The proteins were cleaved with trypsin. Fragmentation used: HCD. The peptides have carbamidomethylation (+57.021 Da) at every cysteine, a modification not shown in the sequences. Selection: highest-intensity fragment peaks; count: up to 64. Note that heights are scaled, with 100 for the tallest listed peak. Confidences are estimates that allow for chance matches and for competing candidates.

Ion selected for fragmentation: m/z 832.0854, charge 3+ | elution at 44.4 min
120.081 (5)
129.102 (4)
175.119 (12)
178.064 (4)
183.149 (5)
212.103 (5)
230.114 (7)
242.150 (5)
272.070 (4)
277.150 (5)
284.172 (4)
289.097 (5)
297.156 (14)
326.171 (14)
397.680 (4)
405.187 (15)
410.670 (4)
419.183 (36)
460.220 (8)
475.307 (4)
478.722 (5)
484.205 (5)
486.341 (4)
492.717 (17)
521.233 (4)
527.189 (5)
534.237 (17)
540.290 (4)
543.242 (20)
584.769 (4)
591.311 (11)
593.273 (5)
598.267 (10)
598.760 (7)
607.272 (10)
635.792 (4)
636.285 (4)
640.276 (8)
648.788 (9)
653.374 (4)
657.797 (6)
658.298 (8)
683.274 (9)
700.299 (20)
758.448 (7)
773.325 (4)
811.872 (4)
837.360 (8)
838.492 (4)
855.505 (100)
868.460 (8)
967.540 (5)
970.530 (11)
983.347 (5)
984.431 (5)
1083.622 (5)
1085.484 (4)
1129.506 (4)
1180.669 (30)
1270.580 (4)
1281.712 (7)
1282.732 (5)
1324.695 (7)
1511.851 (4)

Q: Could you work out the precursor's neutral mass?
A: Computed: 2493.234 Da. Method: (m/z − 1.00728) × 3.

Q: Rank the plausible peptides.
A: {"(carb)-RGEQADHFTQTPLDPGSQVLVR": "99%"}

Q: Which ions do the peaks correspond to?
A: 120.081 -> Imm-F, 175.119 -> y1, 212.103 -> int(TQ-18), 230.114 -> int(TQ), 326.171 -> int(PLD), 410.670 -> b7-17(2+), 419.183 -> b7(2+), 484.205 -> b8-17(2+), 486.341 -> y4, 492.717 -> b8(2+), 534.237 -> b9-18(2+), 543.242 -> b9(2+), 598.267 -> b10-18(2+), 598.760 -> b10-17(2+), 607.272 -> b10(2+), 648.788 -> b11-18(2+), 657.797 -> b11(2+), 658.298 -> b11(2+) isotope, 683.274 -> b6-17, 700.299 -> b6, 758.448 -> y7, 811.872 -> b14-17(2+), 837.360 -> b7, 855.505 -> y8, 970.530 -> y9, 984.431 -> b8, 1083.622 -> y10, 1085.484 -> b9, 1180.669 -> y11, 1281.712 -> y12

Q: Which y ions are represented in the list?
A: y1, y4, y7, y8, y9, y10, y11 and y12.

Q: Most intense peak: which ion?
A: The identity of the m/z 855.505 peak is y8: the last 8 residues (PGSQVLVR), charge 1+.

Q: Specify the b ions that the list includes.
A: b6, b7, b8, b9, b10 and b11.